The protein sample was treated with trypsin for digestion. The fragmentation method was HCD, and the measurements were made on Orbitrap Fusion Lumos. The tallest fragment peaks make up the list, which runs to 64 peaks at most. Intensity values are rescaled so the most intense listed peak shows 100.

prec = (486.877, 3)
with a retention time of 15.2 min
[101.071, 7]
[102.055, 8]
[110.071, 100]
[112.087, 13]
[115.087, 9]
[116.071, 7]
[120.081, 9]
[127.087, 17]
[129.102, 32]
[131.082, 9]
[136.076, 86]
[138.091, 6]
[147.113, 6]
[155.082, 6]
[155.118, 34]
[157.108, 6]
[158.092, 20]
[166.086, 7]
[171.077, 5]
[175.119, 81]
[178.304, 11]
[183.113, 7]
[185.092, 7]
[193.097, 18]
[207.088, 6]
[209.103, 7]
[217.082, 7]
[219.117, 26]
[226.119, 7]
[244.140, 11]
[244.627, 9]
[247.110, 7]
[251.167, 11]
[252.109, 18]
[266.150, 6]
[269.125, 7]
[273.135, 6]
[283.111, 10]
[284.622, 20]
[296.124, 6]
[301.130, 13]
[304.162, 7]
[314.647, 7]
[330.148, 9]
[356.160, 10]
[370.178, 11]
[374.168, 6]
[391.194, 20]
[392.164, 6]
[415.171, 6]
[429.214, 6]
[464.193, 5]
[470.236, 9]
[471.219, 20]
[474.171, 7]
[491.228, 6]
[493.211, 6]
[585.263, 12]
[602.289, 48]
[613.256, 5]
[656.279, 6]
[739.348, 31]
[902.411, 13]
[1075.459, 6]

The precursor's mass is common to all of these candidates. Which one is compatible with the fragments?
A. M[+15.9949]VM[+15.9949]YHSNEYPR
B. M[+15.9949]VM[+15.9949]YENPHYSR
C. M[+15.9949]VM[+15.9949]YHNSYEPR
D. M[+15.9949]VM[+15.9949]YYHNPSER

Select D (M[+15.9949]VM[+15.9949]YYHNPSER).

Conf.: 99%
Peak identities: 110.071 is Imm-H; 136.076 is Imm-Y; 175.119 is y(1); 602.289 is y(5); 739.348 is y(6); 219.117 is a(2); 391.194 is y(3); 471.219 is y(4)-NH3; 158.092 is y(1)-NH3; 252.109 is int HN; 112.087 is Imm-R-NH3; 902.411 is y(7); 301.130 is int YH; 585.263 is y(5)-NH3; 370.178 is y(6)²⁺; 470.236 is y(4)-H2O; 330.148 is b(3)-CH4SO; 244.627 is y(4)²⁺; 102.055 is Imm-E; 304.162 is y(2); 474.171 is int M[+15.9949]YY; 247.110 is b(2); 217.082 is int SE; 183.113 is b(2)-CH4SO; 185.092 is int PS; 493.211 is b(4)-CH4SO; 157.108 is y(1)-H2O; 273.135 is int YH-CO; 374.168 is y(3)-NH3; 656.279 is b(5)-CH4SO; 415.171 is int YHN; 464.193 is int YYH